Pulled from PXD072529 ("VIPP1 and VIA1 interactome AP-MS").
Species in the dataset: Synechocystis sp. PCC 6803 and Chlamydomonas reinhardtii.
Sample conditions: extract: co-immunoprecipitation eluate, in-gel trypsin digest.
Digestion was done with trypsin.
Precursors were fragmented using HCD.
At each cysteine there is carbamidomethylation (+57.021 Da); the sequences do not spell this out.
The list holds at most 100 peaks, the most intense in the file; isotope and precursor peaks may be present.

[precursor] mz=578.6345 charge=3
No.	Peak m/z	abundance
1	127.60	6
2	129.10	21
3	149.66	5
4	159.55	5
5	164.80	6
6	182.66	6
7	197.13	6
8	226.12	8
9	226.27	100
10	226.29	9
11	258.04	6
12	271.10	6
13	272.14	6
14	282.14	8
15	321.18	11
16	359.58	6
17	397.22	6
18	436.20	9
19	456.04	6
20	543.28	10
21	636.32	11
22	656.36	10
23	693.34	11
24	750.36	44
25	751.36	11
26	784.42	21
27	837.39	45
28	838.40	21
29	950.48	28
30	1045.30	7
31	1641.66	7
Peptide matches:
1. DKPTTLQLSGGSIDSSK (near certain)
PTMs: none | Molecular formula: C72H124N20O29 | Theoretical neutral mass: 1732.8843 Da | Mass error: -1.5 ppm | Backbone bonds with an ion: 9 of 16 | Species: Chlamydomonas reinhardtii | Order taken from the database: D1-T5, S12-I13, S15-K17
Fragment assignments: y1-H2O at 129.10, b2-H2O at 226.12, b5²⁺ at 272.14, y3 at 321.18, y4 at 436.20, b5 at 543.28, y6 at 636.32, b6 at 656.36, y7 at 693.34, y8 at 750.36, y8+i at 751.36, b7 at 784.42, y9 at 837.39, y9+i at 838.40, y10 at 950.48